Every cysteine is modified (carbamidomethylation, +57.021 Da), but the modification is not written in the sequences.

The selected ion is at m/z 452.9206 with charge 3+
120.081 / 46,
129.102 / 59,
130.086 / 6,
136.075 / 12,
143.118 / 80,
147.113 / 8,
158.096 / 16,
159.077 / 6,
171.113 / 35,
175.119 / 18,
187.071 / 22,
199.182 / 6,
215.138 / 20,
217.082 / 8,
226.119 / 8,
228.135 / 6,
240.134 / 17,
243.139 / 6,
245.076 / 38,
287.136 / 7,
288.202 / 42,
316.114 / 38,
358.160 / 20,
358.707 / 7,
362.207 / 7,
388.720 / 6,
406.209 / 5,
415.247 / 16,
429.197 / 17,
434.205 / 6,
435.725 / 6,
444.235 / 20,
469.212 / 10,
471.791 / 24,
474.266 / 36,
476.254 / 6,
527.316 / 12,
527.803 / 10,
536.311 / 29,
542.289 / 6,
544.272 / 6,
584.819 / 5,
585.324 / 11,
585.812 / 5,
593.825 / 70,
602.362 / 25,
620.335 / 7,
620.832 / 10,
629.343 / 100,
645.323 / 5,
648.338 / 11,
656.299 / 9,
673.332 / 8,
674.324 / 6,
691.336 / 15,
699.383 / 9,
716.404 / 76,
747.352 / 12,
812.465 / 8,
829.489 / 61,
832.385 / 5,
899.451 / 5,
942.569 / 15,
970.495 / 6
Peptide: VADELLNKGEIR
Estimated confidence: very strong, 99%
Alternative assignments: nothing close
Chemical formula: C58H101N17O20; Theoretical neutral mass: 1355.7409 Da; Error: -0.7 ppm; Intensity explained: 68%; Backbone bonds with an ion: 10 of 11; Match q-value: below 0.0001; Precursor neutral mass: 1355.740 Da; Order not fixed by the main ion series: G9-E10
Identified fragments:
m/z 143.118: a2
m/z 159.077: internal AD-CO
m/z 171.113: b2
m/z 175.119: y1
m/z 187.071: internal AD
m/z 217.082: internal DE-CO
m/z 228.135: internal LN
m/z 245.076: internal DE
m/z 288.202: y2
m/z 316.114: internal ADE
m/z 358.160: internal DEL
m/z 358.707: y6++
m/z 415.247: y7++
m/z 429.197: internal ADEL
m/z 471.791: y8++
m/z 474.266: y4
m/z 527.803: y9-NH3++
m/z 536.311: y9++
m/z 584.819: y10-H2O++
m/z 593.825: y10++
m/z 602.362: y5
m/z 620.335: y11-H2O++
m/z 620.832: y11-NH3++
m/z 629.343: y11++
m/z 699.383: y6-NH3
m/z 716.404: y6
m/z 812.465: y7-NH3
m/z 829.489: y7
m/z 942.569: y8

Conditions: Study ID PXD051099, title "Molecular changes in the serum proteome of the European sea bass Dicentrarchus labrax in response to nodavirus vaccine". Sampled organism(s): Dicentrarchus labrax. Protease for the digest: trypsin. Acquisition was done on Orbitrap Exploris 480.